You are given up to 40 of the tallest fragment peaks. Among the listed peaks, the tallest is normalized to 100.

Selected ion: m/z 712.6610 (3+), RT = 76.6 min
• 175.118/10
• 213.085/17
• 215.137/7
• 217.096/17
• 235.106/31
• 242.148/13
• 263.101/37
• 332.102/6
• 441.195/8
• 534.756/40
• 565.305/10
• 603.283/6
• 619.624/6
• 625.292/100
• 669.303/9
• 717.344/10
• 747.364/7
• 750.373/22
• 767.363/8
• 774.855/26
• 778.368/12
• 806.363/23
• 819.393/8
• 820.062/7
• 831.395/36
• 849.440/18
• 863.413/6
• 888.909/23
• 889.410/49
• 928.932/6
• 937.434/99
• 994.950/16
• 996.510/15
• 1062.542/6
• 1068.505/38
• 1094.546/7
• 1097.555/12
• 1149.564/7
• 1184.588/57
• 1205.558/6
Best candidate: FDPDLDLDHPGFSDQVYR
Probability correct: 99%
Modifications: none
Molecular formula: C96H134N24O32
Theoretical neutral mass: 2134.9596 Da
Intensity explained: 69%
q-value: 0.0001
Source protein: Tyrosine 3-monooxygenase (TH, P07101)
Organism: Homo sapiens
Precursor neutral mass: 2134.961 Da
Peaks accounted for: [(625.292, "y16+++"), (937.434, "y16++"), (889.410, "y15++ isotope"), (534.756, "y9++"), (1068.505, "y9"), (263.101, "b2"), (831.395, "y14++"), (235.106, "a2"), (774.855, "y13++"), (888.909, "y15++"), (213.085, "internal DP"), (994.950, "y17++"), (717.344, "y12++"), (565.305, "y4"), (175.118, "y1"), (669.303, "internal PDLDLD"), (767.363, "y6"), (441.195, "internal DPDL"), (603.283, "y10++"), (1205.558, "y10")]

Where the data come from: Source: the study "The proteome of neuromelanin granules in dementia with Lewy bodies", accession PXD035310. Material from Homo sapiens was analysed. Exploratory study of the proteome of neuromelanin granules and the surrounding substantia nigra tissue, isolated by laser microdissection from post-mortem brains of dementia with Lewy bodies cases and healthy controls. Global label-free data-dependent proteomics was validated by targeted parallel reaction monitoring. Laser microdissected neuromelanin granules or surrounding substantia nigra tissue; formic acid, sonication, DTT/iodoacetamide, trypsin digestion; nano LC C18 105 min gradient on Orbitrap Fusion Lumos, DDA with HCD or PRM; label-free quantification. Digestion enzyme: trypsin. Data were collected with HCD fragmentation on Orbitrap Fusion Lumos.